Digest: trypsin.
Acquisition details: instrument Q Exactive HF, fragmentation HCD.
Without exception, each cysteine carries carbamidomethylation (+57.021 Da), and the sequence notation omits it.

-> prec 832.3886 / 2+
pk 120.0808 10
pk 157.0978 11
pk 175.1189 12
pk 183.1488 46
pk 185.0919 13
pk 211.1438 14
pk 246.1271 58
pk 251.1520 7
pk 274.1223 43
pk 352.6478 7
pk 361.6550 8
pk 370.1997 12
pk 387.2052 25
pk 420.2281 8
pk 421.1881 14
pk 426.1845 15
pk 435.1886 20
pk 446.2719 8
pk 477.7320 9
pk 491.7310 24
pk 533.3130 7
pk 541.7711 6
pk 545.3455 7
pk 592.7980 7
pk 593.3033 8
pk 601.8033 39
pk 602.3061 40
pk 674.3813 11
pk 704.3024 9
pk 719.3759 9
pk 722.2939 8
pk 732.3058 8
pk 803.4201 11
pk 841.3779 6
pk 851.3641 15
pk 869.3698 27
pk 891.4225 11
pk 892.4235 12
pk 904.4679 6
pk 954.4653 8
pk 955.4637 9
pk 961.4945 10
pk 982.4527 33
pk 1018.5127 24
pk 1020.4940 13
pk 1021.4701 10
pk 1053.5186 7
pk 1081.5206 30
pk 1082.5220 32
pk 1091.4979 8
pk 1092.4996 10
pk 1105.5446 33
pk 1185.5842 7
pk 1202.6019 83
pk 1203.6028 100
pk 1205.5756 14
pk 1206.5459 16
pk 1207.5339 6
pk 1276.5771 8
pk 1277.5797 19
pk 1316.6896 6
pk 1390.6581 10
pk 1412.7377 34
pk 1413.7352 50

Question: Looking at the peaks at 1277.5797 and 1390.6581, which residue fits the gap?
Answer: Spacing 113.0784 -> leucine or isoleucine (L/I), residue mass 113.0841.

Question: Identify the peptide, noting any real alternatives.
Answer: CLLAN[Deamidated]AEGDGELCIK
Match confidence: confident, 98%
Alternatives: none close

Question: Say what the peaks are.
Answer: 420.2281 [y3] | 533.3130 [y4] | 719.3759 [y6] | 891.4225 [y8] | 1091.4979 [y10] | 1206.5459 [y11] | 1277.5797 [y12] | 1390.6581 [y13] | 274.1223 [b2] | 387.2052 [b3] | 246.1271 [a2] | 892.4235 [y8 iso1] | 1092.4996 [y10 iso1]

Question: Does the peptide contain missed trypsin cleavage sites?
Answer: No missed sites.

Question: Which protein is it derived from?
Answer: Carbonic anhydrase (LOC100847874, A0A0A0MP99), residues 229 to 243 (other genes whose proteins hold it: 1).

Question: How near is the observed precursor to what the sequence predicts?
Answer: The computed m/z is 832.3869; the error is therefore +2.0 ppm.